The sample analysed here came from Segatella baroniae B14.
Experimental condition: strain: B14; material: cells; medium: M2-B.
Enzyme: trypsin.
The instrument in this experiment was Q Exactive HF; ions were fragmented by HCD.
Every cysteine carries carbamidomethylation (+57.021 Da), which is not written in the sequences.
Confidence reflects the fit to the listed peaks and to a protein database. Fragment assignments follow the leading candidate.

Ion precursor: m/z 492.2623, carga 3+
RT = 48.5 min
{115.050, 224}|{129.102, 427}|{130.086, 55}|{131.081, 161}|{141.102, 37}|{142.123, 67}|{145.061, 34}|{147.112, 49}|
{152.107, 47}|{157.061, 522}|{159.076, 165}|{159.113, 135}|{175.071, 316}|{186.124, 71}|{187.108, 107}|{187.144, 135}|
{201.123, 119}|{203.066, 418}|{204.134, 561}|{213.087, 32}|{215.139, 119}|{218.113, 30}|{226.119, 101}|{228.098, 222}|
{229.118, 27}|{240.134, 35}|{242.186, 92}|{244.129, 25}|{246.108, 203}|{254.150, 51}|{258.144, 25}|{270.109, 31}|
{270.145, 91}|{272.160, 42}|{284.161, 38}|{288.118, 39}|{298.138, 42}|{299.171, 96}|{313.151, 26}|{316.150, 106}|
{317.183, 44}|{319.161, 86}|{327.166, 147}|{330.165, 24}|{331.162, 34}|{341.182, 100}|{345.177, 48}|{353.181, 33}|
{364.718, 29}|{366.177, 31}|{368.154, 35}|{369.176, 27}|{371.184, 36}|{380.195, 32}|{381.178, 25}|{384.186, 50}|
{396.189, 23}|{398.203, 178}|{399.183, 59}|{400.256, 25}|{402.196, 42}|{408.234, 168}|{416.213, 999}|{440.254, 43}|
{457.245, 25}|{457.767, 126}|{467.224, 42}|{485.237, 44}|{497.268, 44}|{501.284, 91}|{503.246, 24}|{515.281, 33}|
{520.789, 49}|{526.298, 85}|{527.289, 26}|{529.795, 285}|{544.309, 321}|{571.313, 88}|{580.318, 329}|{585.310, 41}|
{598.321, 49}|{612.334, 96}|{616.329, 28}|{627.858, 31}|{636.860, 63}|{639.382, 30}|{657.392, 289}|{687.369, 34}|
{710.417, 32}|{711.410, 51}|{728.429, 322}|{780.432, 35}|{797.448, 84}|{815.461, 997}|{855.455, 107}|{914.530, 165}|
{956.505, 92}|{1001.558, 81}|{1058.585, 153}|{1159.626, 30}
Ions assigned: y1 +K (147.112) | y2 +G (204.134) | y3 +D (319.161) | y4 +P (416.213) | y5 +K (544.309) | y6 +L (657.392) | y7 +A (728.429) | y7(2+) (364.718) | y8 +S (815.461) | y8(2+) (408.234) | y9 +V (914.530) | y9(2+) (457.767) | y10 +S (1001.558) | y10(2+) (501.284) | y11 +G (1058.585) | y11(2+) (529.795) | y12 +T (1159.626) | y12(2+) (580.318) | y13(2+) +L (636.860) | b2 +SD (203.066) | b3 +L (316.150) | y1-H2O (129.102) | y1-NH3 (130.086) | y2-H2O (186.124) | y2-NH3 (187.108) | y4-H2O (398.203) | y5-H2O (526.298) | y6-H2O (639.382) | y7-H2O (710.417) | y8-H2O (797.448) | y11-H2O(2+) (520.789) | y12-H2O(2+) (571.313) | y13-H2O(2+) (627.858) | b3-H2O (298.138) | b4-H2O (399.183) | a2 (175.071) | internal-TG-CO (131.081) | internal-GS (145.061) | internal-TG (159.076) | internal-LT-CO (187.144) | internal-DL-CO (201.123) | internal-PD (213.087) | internal-LT (215.139) | internal-GSV-H2O (226.119) | internal-TGS-H2O (228.098) | internal-DL (229.118) | internal-VSA-H2O (240.134) | internal-LK (242.186) | internal-GSV (244.129) | internal-TGS (246.108) | internal-LTG-H2O (254.150) | internal-VSA (258.144) | internal-PDG (270.109) | internal-LTG (272.160) | internal-DLT (330.165) | internal-GSVS (331.162) | internal-KPD (341.182) | internal-TGSV (345.177) | internal-SALK (400.256)
Candidate: SDLTGSVSALKPDGK
How sure: 99%
Mods: none
Theoretical neutral mass: 1473.7675 Da
Cleavages seen: 13 of 14
From protein: Outer membrane protein (PBR_0332, D8DXY3)
Protein positions: 118-132
Observed mass: 1473.765 Da
Order taken from the database: S1-D2